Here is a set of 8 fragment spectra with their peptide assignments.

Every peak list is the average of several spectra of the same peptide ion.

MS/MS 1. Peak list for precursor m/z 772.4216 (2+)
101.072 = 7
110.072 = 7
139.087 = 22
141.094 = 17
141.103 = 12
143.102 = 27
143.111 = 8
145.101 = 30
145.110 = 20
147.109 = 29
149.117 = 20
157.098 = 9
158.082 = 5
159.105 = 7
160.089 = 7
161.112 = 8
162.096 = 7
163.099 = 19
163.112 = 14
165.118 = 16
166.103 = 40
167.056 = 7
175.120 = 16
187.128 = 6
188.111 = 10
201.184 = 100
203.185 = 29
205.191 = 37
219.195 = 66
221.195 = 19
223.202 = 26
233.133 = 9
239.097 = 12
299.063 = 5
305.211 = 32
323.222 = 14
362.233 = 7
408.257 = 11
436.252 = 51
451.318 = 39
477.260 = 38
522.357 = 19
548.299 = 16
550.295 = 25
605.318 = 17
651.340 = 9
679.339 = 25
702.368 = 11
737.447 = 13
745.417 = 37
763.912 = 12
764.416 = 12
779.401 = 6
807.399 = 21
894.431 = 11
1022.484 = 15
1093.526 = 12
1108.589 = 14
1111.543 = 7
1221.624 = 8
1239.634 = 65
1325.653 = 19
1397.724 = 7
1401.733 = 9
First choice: [+304.2054]-MNEQSQAK[+304.2054] (almost certain)
Residues the ladder does not order: none
Fragment annotation:
101.072 = 7 <immonium Q>
110.072 = 7 <?>
139.087 = 22 <?>
141.094 = 17 <?>
141.103 = 12 <?>
143.102 = 27 <?>
143.111 = 8 <?>
145.101 = 30 <?>
145.110 = 20 <?>
147.109 = 29 <?>
149.117 = 20 <?>
157.098 = 9 <?>
158.082 = 5 <?>
159.105 = 7 <?>
160.089 = 7 <?>
161.112 = 8 <?>
162.096 = 7 <?>
163.099 = 19 <?>
163.112 = 14 <?>
165.118 = 16 <?>
166.103 = 40 <?>
167.056 = 7 <?>
175.120 = 16 <?>
187.128 = 6 <?>
188.111 = 10 <?>
201.184 = 100 <?>
203.185 = 29 <?>
205.191 = 37 <?>
219.195 = 66 <?>
221.195 = 19 <?>
223.202 = 26 <?>
233.133 = 9 <?>
239.097 = 12 <?>
299.063 = 5 <?>
305.211 = 32 <tag ion>
323.222 = 14 <?>
362.233 = 7 <?>
408.257 = 11 <a1>
436.252 = 51 <b1>
451.318 = 39 <y1>
477.260 = 38 <?>
522.357 = 19 <y2>
548.299 = 16 <?>
550.295 = 25 <b2>
605.318 = 17 <?>
651.340 = 9 <a3>
679.339 = 25 <b3>
702.368 = 11 <?>
737.447 = 13 <y4>
745.417 = 37 <?>
763.912 = 12 <parent-NH3²⁺>
764.416 = 12 <parent-NH3²⁺ isotope>
779.401 = 6 <a4>
807.399 = 21 <b4>
894.431 = 11 <b5>
1022.484 = 15 <b6>
1093.526 = 12 <b7>
1108.589 = 14 <y7>
1111.543 = 7 <?>
1221.624 = 8 <?>
1239.634 = 65 <?>
1325.653 = 19 <?>
1397.724 = 7 <?>
1401.733 = 9 <?>

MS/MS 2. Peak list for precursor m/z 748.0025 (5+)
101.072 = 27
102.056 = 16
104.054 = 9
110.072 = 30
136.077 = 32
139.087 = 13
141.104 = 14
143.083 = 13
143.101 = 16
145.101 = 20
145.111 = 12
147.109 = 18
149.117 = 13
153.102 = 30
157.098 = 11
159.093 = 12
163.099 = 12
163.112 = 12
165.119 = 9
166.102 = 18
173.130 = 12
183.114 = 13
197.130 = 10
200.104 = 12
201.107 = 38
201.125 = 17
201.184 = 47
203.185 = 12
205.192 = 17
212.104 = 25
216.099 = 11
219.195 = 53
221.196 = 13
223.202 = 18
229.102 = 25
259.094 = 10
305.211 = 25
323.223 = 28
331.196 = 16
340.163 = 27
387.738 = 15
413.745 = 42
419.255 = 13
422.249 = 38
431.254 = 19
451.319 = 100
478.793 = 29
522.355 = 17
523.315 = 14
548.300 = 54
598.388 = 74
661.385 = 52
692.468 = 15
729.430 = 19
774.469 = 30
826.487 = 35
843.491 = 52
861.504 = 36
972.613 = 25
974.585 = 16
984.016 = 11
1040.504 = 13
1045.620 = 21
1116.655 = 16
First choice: [+304.2054]-NELLSLAAQSPNQVTGVRPN[+0.9840]GLEDTPMFK[+304.2054] (highly likely)
Residues the ladder does not order: Q9-V14, T15-T25
Fragment annotation:
101.072 = 27 <immonium Q>
102.056 = 16 <immonium E>
104.054 = 9 <immonium M>
110.072 = 30 <?>
136.077 = 32 <?>
139.087 = 13 <?>
141.104 = 14 <?>
143.083 = 13 <?>
143.101 = 16 <?>
145.101 = 20 <?>
145.111 = 12 <?>
147.109 = 18 <?>
149.117 = 13 <?>
153.102 = 30 <?>
157.098 = 11 <?>
159.093 = 12 <?>
163.099 = 12 <?>
163.112 = 12 <?>
165.119 = 9 <?>
166.102 = 18 <?>
173.130 = 12 <?>
183.114 = 13 <?>
197.130 = 10 <?>
200.104 = 12 <?>
201.107 = 38 <?>
201.125 = 17 <?>
201.184 = 47 <?>
203.185 = 12 <?>
205.192 = 17 <?>
212.104 = 25 <?>
216.099 = 11 <?>
219.195 = 53 <?>
221.196 = 13 <?>
223.202 = 18 <?>
229.102 = 25 <?>
259.094 = 10 <?>
305.211 = 25 <tag ion>
323.223 = 28 <?>
331.196 = 16 <?>
340.163 = 27 <PNQ internal>
387.738 = 15 <?>
413.745 = 42 <y4²⁺>
419.255 = 13 <b1>
422.249 = 38 <?>
431.254 = 19 <?>
451.319 = 100 <y1>
478.793 = 29 <?>
522.355 = 17 <?>
523.315 = 14 <?>
548.300 = 54 <b2>
598.388 = 74 <y2>
661.385 = 52 <b3>
692.468 = 15 <?>
729.430 = 19 <y3>
774.469 = 30 <b4>
826.487 = 35 <y4>
843.491 = 52 <b5-H2O>
861.504 = 36 <b5>
972.613 = 25 <?>
974.585 = 16 <b6>
984.016 = 11 <y15²⁺>
1040.504 = 13 <?>
1045.620 = 21 <b7>
1116.655 = 16 <b8>

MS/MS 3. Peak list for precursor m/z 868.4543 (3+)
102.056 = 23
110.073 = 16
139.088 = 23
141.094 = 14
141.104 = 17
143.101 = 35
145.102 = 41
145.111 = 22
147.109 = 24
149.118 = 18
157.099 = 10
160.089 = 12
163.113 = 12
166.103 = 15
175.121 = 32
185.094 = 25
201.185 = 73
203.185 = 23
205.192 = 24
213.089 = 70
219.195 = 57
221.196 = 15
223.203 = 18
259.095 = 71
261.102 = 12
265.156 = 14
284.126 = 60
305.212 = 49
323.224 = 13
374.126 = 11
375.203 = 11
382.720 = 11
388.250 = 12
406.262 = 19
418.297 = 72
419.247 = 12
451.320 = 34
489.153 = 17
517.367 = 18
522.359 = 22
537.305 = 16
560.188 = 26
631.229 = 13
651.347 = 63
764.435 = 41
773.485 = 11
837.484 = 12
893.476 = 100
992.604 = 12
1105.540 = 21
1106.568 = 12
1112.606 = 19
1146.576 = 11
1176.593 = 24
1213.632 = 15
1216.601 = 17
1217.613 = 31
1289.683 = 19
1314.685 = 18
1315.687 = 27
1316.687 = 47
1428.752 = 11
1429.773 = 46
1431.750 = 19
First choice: [+304.2054]-TMNIEPDALTTGDK[+304.2054]NEFV (almost certain)
Residues the ladder does not order: P6-D7, G12-E16, F17-V18
Fragment annotation:
102.056 = 23 <immonium E>
110.073 = 16 <?>
139.088 = 23 <?>
141.094 = 14 <?>
141.104 = 17 <?>
143.101 = 35 <?>
145.102 = 41 <?>
145.111 = 22 <?>
147.109 = 24 <?>
149.118 = 18 <?>
157.099 = 10 <?>
160.089 = 12 <?>
163.113 = 12 <?>
166.103 = 15 <?>
175.121 = 32 <?>
185.094 = 25 <?>
201.185 = 73 <?>
203.185 = 23 <?>
205.192 = 24 <?>
213.089 = 70 <?>
219.195 = 57 <?>
221.196 = 15 <?>
223.203 = 18 <?>
259.095 = 71 <?>
261.102 = 12 <?>
265.156 = 14 <y2>
284.126 = 60 <PDA internal>
305.212 = 49 <tag ion>
323.224 = 13 <?>
374.126 = 11 <?>
375.203 = 11 <?>
382.720 = 11 <?>
388.250 = 12 <?>
406.262 = 19 <b1>
418.297 = 72 <?>
419.247 = 12 <?>
451.320 = 34 <?>
489.153 = 17 <?>
517.367 = 18 <?>
522.359 = 22 <?>
537.305 = 16 <b2>
560.188 = 26 <?>
631.229 = 13 <?>
651.347 = 63 <b3>
764.435 = 41 <b4>
773.485 = 11 <?>
837.484 = 12 <?>
893.476 = 100 <b5>
992.604 = 12 <?>
1105.540 = 21 <b7>
1106.568 = 12 <?>
1112.606 = 19 <y7>
1146.576 = 11 <?>
1176.593 = 24 <b8>
1213.632 = 15 <y8>
1216.601 = 17 <?>
1217.613 = 31 <?>
1289.683 = 19 <b9>
1314.685 = 18 <y9>
1315.687 = 27 <y9 isotope>
1316.687 = 47 <?>
1428.752 = 11 <?>
1429.773 = 46 <?>
1431.750 = 19 <?>

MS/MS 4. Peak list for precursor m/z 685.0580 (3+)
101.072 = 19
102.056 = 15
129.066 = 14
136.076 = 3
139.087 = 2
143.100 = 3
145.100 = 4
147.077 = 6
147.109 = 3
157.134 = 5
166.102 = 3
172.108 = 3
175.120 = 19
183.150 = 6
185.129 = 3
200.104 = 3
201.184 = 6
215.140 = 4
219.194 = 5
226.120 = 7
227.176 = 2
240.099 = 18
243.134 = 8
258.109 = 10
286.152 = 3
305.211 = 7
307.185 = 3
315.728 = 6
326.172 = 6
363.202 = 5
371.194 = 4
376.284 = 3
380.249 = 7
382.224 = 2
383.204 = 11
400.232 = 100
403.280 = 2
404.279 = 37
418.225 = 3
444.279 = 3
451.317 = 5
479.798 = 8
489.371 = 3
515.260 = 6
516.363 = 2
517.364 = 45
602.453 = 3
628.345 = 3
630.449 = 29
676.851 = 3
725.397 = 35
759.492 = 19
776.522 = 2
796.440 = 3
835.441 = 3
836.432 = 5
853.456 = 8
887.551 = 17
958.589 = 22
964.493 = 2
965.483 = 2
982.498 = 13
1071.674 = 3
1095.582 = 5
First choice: [+304.2054]-VLIEQAIEQPLDPQR (almost certain)
Residues the ladder does not order: P13-Q14
Fragment annotation:
101.072 = 19 <immonium Q>
102.056 = 15 <immonium E>
129.066 = 14 <?>
136.076 = 3 <?>
139.087 = 2 <?>
143.100 = 3 <?>
145.100 = 4 <?>
147.077 = 6 <?>
147.109 = 3 <?>
157.134 = 5 <AI-CO internal>
166.102 = 3 <?>
172.108 = 3 <QA-CO internal>
175.120 = 19 <y1>
183.150 = 6 <?>
185.129 = 3 <AI internal>
200.104 = 3 <QA internal>
201.184 = 6 <?>
215.140 = 4 <IE-CO internal>
219.194 = 5 <?>
226.120 = 7 <QP internal>
227.176 = 2 <LI internal>
240.099 = 18 <EQ-H2O internal>
243.134 = 8 <IE internal>
258.109 = 10 <EQ internal>
286.152 = 3 <y2-NH3>
305.211 = 7 <tag ion>
307.185 = 3 <?>
315.728 = 6 <?>
326.172 = 6 <PLD internal>
363.202 = 5 <y6²⁺>
371.194 = 4 <IEQ internal>
376.284 = 3 <a1>
380.249 = 7 <?>
382.224 = 2 <y3-H2O>
383.204 = 11 <y3-NH3>
400.232 = 100 <y3>
403.280 = 2 <?>
404.279 = 37 <b1>
418.225 = 3 <y7-H2O²⁺>
444.279 = 3 <?>
451.317 = 5 <?>
479.798 = 8 <?>
489.371 = 3 <a2>
515.260 = 6 <y4>
516.363 = 2 <?>
517.364 = 45 <b2>
602.453 = 3 <a3>
628.345 = 3 <y5>
630.449 = 29 <b3>
676.851 = 3 <?>
725.397 = 35 <y6>
759.492 = 19 <b4>
776.522 = 2 <?>
796.440 = 3 <?>
835.441 = 3 <y7-H2O>
836.432 = 5 <y7-NH3>
853.456 = 8 <y7>
887.551 = 17 <b5>
958.589 = 22 <b6>
964.493 = 2 <y8-H2O>
965.483 = 2 <y8-H2O isotope>
982.498 = 13 <y8>
1071.674 = 3 <b7>
1095.582 = 5 <y9>

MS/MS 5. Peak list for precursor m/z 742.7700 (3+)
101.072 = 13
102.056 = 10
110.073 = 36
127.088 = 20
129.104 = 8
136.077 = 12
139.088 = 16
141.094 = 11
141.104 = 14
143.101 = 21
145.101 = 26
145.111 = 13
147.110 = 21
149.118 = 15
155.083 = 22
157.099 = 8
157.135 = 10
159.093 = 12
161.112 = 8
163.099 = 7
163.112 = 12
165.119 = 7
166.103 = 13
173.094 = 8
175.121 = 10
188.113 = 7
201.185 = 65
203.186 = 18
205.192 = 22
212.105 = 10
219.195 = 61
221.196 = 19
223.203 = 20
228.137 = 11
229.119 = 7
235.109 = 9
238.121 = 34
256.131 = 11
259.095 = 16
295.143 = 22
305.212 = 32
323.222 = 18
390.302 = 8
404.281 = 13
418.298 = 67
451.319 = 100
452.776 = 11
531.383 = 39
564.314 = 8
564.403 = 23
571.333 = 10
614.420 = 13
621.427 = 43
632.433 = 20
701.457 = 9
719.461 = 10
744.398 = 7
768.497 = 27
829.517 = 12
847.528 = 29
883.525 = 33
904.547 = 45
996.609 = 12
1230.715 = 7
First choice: [+304.2054]-LLTSQGPGTAIDFGLK[+304.2054] (almost certain)
Residues the ladder does not order: P7-A10
Fragment annotation:
101.072 = 13 <immonium Q>
102.056 = 10 <?>
110.073 = 36 <?>
127.088 = 20 <?>
129.104 = 8 <?>
136.077 = 12 <?>
139.088 = 16 <?>
141.094 = 11 <?>
141.104 = 14 <?>
143.101 = 21 <?>
145.101 = 26 <?>
145.111 = 13 <?>
147.110 = 21 <?>
149.118 = 15 <?>
155.083 = 22 <?>
157.099 = 8 <?>
157.135 = 10 <?>
159.093 = 12 <?>
161.112 = 8 <?>
163.099 = 7 <?>
163.112 = 12 <?>
165.119 = 7 <?>
166.103 = 13 <?>
173.094 = 8 <?>
175.121 = 10 <?>
188.113 = 7 <?>
201.185 = 65 <?>
203.186 = 18 <?>
205.192 = 22 <?>
212.105 = 10 <GPG internal>
219.195 = 61 <?>
221.196 = 19 <?>
223.203 = 20 <?>
228.137 = 11 <?>
229.119 = 7 <?>
235.109 = 9 <?>
238.121 = 34 <PGT-H2O internal>
256.131 = 11 <PGT internal>
259.095 = 16 <?>
295.143 = 22 <?>
305.212 = 32 <tag ion>
323.222 = 18 <?>
390.302 = 8 <a1>
404.281 = 13 <?>
418.298 = 67 <b1>
451.319 = 100 <y1>
452.776 = 11 <?>
531.383 = 39 <b2>
564.314 = 8 <?>
564.403 = 23 <y2>
571.333 = 10 <?>
614.420 = 13 <b3-H2O>
621.427 = 43 <y3>
632.433 = 20 <b3>
701.457 = 9 <b4-H2O>
719.461 = 10 <b4>
744.398 = 7 <?>
768.497 = 27 <y4>
829.517 = 12 <b5-H2O>
847.528 = 29 <b5>
883.525 = 33 <y5>
904.547 = 45 <b6>
996.609 = 12 <y6>
1230.715 = 7 <b10>

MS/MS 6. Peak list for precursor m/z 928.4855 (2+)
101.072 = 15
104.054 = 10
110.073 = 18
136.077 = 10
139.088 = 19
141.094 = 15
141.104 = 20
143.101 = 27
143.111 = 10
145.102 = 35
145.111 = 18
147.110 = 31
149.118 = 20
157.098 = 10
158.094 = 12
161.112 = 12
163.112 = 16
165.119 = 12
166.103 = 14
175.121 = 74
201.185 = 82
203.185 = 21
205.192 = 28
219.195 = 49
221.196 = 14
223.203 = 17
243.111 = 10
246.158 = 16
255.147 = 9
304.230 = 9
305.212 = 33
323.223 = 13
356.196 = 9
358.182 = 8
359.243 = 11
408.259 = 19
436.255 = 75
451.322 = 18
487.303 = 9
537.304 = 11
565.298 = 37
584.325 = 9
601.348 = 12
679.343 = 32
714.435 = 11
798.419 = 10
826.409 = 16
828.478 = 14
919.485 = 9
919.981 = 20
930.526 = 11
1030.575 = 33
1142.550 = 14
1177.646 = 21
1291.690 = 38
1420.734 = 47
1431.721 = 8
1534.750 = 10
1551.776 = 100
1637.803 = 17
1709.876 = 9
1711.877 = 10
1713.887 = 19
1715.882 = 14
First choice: [+304.2054]-MENFTTNLNQLAR (almost certain)
Residues the ladder does not order: none
Fragment annotation:
101.072 = 15 <immonium Q>
104.054 = 10 <immonium M>
110.073 = 18 <?>
136.077 = 10 <?>
139.088 = 19 <?>
141.094 = 15 <?>
141.104 = 20 <?>
143.101 = 27 <?>
143.111 = 10 <?>
145.102 = 35 <?>
145.111 = 18 <?>
147.110 = 31 <?>
149.118 = 20 <?>
157.098 = 10 <?>
158.094 = 12 <y1-NH3>
161.112 = 12 <?>
163.112 = 16 <?>
165.119 = 12 <?>
166.103 = 14 <?>
175.121 = 74 <y1>
201.185 = 82 <?>
203.185 = 21 <?>
205.192 = 28 <?>
219.195 = 49 <?>
221.196 = 14 <?>
223.203 = 17 <?>
243.111 = 10 <?>
246.158 = 16 <y2>
255.147 = 9 <?>
304.230 = 9 <?>
305.212 = 33 <tag ion>
323.223 = 13 <?>
356.196 = 9 <LNQ internal>
358.182 = 8 <?>
359.243 = 11 <y3>
408.259 = 19 <a1>
436.255 = 75 <b1>
451.322 = 18 <?>
487.303 = 9 <y4>
537.304 = 11 <a2>
565.298 = 37 <b2>
584.325 = 9 <y5-NH3>
601.348 = 12 <y5>
679.343 = 32 <b3>
714.435 = 11 <y6>
798.419 = 10 <a4>
826.409 = 16 <b4>
828.478 = 14 <y7>
919.485 = 9 <parent-H2O²⁺>
919.981 = 20 <parent-NH3²⁺>
930.526 = 11 <?>
1030.575 = 33 <y9>
1142.550 = 14 <b7>
1177.646 = 21 <y10>
1291.690 = 38 <y11>
1420.734 = 47 <y12>
1431.721 = 8 <?>
1534.750 = 10 <?>
1551.776 = 100 <?>
1637.803 = 17 <?>
1709.876 = 9 <?>
1711.877 = 10 <?>
1713.887 = 19 <?>
1715.882 = 14 <?>

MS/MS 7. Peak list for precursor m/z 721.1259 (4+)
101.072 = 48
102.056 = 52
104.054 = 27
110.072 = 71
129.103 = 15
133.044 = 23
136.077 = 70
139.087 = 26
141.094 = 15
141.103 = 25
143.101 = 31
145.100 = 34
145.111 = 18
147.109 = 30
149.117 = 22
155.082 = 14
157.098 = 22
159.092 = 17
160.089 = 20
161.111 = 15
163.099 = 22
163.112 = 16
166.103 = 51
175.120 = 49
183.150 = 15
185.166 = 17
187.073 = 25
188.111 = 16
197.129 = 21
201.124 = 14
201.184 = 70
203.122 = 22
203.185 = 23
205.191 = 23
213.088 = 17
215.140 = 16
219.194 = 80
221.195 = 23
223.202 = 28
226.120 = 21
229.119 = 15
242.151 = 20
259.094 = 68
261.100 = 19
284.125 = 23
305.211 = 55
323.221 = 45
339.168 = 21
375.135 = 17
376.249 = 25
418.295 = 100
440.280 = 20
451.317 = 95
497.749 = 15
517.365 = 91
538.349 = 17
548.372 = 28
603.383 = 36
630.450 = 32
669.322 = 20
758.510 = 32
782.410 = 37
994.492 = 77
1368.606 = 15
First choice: [+304.2054]-IVLQLDGEEIVDC[+57.0215]VPDIGYHHR (highly likely)
Residues the ladder does not order: L5-V11, D12-V14, P15-D16, G18-H21
Fragment annotation:
101.072 = 48 <immonium Q>
102.056 = 52 <immonium E>
104.054 = 27 <?>
110.072 = 71 <immonium H>
129.103 = 15 <?>
133.044 = 23 <immonium C(cam)>
136.077 = 70 <immonium Y>
139.087 = 26 <?>
141.094 = 15 <?>
141.103 = 25 <?>
143.101 = 31 <?>
145.100 = 34 <?>
145.111 = 18 <?>
147.109 = 30 <?>
149.117 = 22 <?>
155.082 = 14 <?>
157.098 = 22 <?>
159.092 = 17 <?>
160.089 = 20 <?>
161.111 = 15 <?>
163.099 = 22 <?>
163.112 = 16 <?>
166.103 = 51 <?>
175.120 = 49 <y1>
183.150 = 15 <?>
185.166 = 17 <?>
187.073 = 25 <?>
188.111 = 16 <?>
197.129 = 21 <?>
201.124 = 14 <?>
201.184 = 70 <?>
203.122 = 22 <?>
203.185 = 23 <?>
205.191 = 23 <?>
213.088 = 17 <?>
215.140 = 16 <?>
219.194 = 80 <?>
221.195 = 23 <?>
223.202 = 28 <?>
226.120 = 21 <?>
229.119 = 15 <?>
242.151 = 20 <?>
259.094 = 68 <?>
261.100 = 19 <?>
284.125 = 23 <?>
305.211 = 55 <tag ion>
323.221 = 45 <?>
339.168 = 21 <?>
375.135 = 17 <VDC[+57.0215] internal>
376.249 = 25 <?>
418.295 = 100 <b1>
440.280 = 20 <?>
451.317 = 95 <?>
497.749 = 15 <y8²⁺>
517.365 = 91 <b2>
538.349 = 17 <?>
548.372 = 28 <?>
603.383 = 36 <?>
630.450 = 32 <b3>
669.322 = 20 <y5>
758.510 = 32 <b4>
782.410 = 37 <y6>
994.492 = 77 <y8>
1368.606 = 15 <y11>

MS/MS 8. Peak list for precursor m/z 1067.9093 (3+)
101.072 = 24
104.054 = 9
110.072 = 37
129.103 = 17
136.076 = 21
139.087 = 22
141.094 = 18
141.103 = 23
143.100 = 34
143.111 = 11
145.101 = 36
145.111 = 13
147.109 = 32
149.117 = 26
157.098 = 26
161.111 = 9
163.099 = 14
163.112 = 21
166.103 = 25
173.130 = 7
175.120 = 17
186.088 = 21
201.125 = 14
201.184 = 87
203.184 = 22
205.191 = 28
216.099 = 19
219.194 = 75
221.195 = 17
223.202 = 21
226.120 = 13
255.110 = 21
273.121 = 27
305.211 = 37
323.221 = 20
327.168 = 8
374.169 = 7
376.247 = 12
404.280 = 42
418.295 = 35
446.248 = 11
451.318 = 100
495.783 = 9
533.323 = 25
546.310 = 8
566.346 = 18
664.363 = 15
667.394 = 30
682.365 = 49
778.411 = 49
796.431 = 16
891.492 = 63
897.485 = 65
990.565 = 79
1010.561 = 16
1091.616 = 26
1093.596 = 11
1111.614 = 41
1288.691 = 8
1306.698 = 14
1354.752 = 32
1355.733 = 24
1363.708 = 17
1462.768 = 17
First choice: [+304.2054]-VEMNLVTSQGVGQSIGSVTITETDK[+304.2054] (almost certain)
Residues the ladder does not order: S8-Q9, G12-I15, G16-V18
Fragment annotation:
101.072 = 24 <immonium Q>
104.054 = 9 <immonium M>
110.072 = 37 <?>
129.103 = 17 <GV-CO internal>
136.076 = 21 <?>
139.087 = 22 <?>
141.094 = 18 <?>
141.103 = 23 <?>
143.100 = 34 <?>
143.111 = 11 <?>
145.101 = 36 <?>
145.111 = 13 <?>
147.109 = 32 <?>
149.117 = 26 <?>
157.098 = 26 <GV internal>
161.111 = 9 <?>
163.099 = 14 <?>
163.112 = 21 <?>
166.103 = 25 <?>
173.130 = 7 <VT-CO internal>
175.120 = 17 <?>
186.088 = 21 <QG internal>
201.125 = 14 <VT internal>
201.184 = 87 <?>
203.184 = 22 <?>
205.191 = 28 <?>
216.099 = 19 <SQ internal>
219.194 = 75 <?>
221.195 = 17 <?>
223.202 = 21 <?>
226.120 = 13 <?>
255.110 = 21 <SQG-H2O internal>
273.121 = 27 <SQG internal>
305.211 = 37 <tag ion>
323.221 = 20 <?>
327.168 = 8 <?>
374.169 = 7 <TSQG internal>
376.247 = 12 <?>
404.280 = 42 <b1>
418.295 = 35 <?>
446.248 = 11 <?>
451.318 = 100 <y1>
495.783 = 9 <?>
533.323 = 25 <b2>
546.310 = 8 <?>
566.346 = 18 <y2>
664.363 = 15 <b3>
667.394 = 30 <y3>
682.365 = 49 <?>
778.411 = 49 <b4>
796.431 = 16 <y4>
891.492 = 63 <b5>
897.485 = 65 <y5>
990.565 = 79 <b6>
1010.561 = 16 <y6>
1091.616 = 26 <b7>
1093.596 = 11 <y7-H2O>
1111.614 = 41 <y7>
1288.691 = 8 <b9-H2O>
1306.698 = 14 <b9>
1354.752 = 32 <y10>
1355.733 = 24 <y10 isotope>
1363.708 = 17 <b10>
1462.768 = 17 <b11>

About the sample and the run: Derived from Escherichia coli. Tandem mass spectra were obtained by HCD.